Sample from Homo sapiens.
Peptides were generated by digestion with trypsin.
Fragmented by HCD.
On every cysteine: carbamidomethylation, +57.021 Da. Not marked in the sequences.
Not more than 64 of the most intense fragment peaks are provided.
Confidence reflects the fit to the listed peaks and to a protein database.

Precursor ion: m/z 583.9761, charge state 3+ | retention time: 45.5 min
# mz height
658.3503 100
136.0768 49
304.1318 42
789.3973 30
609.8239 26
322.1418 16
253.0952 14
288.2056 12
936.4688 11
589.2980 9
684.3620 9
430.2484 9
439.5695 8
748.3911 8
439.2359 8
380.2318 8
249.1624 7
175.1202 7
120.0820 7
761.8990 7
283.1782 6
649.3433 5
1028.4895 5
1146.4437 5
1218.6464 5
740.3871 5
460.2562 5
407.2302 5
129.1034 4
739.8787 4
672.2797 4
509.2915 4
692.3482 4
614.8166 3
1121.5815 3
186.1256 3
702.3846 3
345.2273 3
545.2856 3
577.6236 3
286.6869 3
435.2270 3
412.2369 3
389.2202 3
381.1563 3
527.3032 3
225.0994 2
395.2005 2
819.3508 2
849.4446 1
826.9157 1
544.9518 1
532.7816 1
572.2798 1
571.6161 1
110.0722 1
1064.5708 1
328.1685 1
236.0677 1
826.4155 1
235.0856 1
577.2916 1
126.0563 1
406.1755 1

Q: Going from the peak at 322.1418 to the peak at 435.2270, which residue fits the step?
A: The match is leucine or isoleucine (L/I): gap 113.0852, residue mass 113.0841.

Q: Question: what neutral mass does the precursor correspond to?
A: 1748.906 Da, from (m/z − 1.00728) × 3.

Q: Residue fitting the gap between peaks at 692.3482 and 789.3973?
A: The step is 97.0491; proline (P) has residue mass 97.0528 and matches it.

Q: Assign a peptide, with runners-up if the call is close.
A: GTYIPPGKFPSGMEIR (0.99)

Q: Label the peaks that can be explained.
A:
658.3503,y12++
136.0768,immonium Y
304.1318,b3-H2O
789.3973,y7
609.8239,y11++
322.1418,b3
288.2056,y2
936.4688,y8
430.2484,int. PGKF
380.2318,int. PPGK
175.1202,y1
120.0820,immonium F
283.1782,int. PGK
649.3433,y12-H2O++
1218.6464,y11
460.2562,int. KFPS
407.2302,a4
692.3482,y6
1121.5815,y10
186.1256,int. GK
435.2270,b4
527.3032,int. PPGKF
395.2005,y7++
532.7816,y9++
1064.5708,y9

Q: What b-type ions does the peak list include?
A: b3 and b4.

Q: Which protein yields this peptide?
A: Pogo transposable element with KRAB domain (POGK, Q9P215), residues 419 to 434.

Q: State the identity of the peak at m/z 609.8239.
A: Assignment for m/z 609.8239: y11++, i.e. the last 11 residues (PGKFPSGMEIR), charge 2+.

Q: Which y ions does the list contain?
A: y1, y2, y6, y7, y8, y9, y10, y11 and y12.